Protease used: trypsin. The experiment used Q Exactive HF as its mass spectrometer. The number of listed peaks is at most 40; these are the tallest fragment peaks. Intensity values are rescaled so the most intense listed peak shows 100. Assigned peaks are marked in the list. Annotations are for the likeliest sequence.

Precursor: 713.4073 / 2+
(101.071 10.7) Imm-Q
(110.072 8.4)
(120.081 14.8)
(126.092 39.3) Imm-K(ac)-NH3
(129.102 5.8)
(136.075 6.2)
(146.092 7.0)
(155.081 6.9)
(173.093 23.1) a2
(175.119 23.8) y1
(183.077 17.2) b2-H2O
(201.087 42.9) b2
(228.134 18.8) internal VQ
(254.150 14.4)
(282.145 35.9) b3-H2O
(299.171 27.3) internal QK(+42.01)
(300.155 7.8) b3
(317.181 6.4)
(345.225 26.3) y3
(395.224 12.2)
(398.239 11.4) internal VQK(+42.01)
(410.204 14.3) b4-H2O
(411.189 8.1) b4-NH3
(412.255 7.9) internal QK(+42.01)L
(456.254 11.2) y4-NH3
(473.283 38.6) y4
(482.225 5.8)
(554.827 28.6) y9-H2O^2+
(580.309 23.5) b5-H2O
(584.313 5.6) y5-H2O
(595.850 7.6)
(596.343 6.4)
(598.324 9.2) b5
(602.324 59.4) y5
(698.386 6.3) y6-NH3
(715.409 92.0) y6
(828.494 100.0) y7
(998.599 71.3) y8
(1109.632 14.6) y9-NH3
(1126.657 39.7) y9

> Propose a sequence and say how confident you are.
EAVQK(+42.01)LLEQGLR (99%)

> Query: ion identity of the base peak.
The ion at m/z 828.494 is y7, corresponding to the last 7 residues (LLEQGLR), charge 1+.